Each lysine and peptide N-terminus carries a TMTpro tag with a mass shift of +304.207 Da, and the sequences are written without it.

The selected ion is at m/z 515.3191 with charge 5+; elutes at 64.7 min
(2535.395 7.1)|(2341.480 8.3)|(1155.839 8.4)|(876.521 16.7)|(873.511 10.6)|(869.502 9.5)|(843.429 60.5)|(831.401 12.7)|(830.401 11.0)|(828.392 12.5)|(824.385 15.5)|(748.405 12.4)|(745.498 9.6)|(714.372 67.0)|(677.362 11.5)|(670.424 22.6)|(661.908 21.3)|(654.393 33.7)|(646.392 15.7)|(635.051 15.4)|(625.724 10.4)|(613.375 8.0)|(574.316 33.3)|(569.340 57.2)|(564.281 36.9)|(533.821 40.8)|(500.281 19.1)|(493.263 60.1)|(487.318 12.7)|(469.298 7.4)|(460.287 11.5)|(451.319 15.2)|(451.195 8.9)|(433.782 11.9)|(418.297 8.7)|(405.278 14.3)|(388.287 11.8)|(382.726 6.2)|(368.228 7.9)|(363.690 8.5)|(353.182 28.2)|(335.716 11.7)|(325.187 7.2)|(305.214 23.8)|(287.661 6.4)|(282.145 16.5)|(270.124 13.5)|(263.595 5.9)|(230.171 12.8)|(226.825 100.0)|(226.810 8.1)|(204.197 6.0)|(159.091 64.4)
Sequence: EKAEALGYKPLATIR
Estimated probability: 99%
Modifications: only the fixed ones
Precursor error: +0.8 ppm
Explained intensity: 24%
Backbone bonds with an ion: 8 of 14
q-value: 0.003
Source protein: Acetyl-CoA acyltransferase (Bd1835, Q6MM13)
Protein positions: 299-313
Protein's organism: Bdellovibrio bacteriovorus
Neutral mass: 2571.559 Da
Order not fixed by the main ion series: E1-K2, Y8-K9, P10-L11, A12-R15
Assigned peaks:
ion	m/z
whole tag	305.214
y6 2+	335.716
b2 2+	433.782
y4	460.287
b3 2+	469.298
b4 2+	533.821
b5 2+	569.340
b9 3+	635.051
b7 2+	654.393
y9 2+	661.908
y6	670.424

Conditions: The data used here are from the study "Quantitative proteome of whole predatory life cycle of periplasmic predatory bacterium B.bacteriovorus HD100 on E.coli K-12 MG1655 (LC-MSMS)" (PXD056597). Species sampled: Bdellovibrio bacteriovorus HD100. Recorded for this sample: strain: HD100 and K-12 MG1655; material: cell pellet; genotype: wild type; medium: Ca/HEPES buffer. Protease: trypsin. The peptides were measured on Orbitrap Fusion Lumos.